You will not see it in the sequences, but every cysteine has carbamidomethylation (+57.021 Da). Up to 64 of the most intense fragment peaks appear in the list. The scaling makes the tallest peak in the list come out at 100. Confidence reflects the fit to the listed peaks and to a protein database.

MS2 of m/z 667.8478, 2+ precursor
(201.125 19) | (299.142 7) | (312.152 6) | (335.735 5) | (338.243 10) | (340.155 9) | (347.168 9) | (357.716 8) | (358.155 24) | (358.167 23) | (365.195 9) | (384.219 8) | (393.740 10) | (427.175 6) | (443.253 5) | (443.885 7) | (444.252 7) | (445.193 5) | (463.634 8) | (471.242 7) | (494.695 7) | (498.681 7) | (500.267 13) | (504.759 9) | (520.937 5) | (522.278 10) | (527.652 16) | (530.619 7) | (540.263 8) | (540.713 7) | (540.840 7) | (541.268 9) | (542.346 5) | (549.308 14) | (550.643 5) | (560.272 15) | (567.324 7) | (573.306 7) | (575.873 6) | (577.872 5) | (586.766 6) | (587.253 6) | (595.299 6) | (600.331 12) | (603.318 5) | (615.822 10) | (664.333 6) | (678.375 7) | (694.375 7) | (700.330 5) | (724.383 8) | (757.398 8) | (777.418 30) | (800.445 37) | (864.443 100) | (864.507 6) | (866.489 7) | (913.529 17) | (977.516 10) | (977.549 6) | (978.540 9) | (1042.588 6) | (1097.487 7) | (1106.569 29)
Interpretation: DLEISIDALM(+15.99)AK 0.99
Modified residues: oxidation on M10
Chemical formula: C57H99N13O21S
Monoisotopic mass: 1333.6799 Da
Matched intensity: 40%
Bond coverage: 6 of 11
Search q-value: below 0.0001
Taxon: Bos taurus
Neutral mass: 1333.681 Da
What each peak is: 201.13 a2 | 340.16 b3-H2O | 358.17 b3 | 443.25 a4 | 471.24 b4 | 540.26 b5-H2O | 549.31 y5 | 600.33 y6-CH4SO | 664.33 y6 | 777.42 y7 | 864.44 y8 | 913.53 y9-CH4SO | 977.55 y9 | 1106.57 y10

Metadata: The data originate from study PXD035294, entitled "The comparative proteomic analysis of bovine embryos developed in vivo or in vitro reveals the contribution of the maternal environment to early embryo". Organism: Bos taurus. Protein digestion was performed with trypsin. For these measurements the instrument was timsTOF.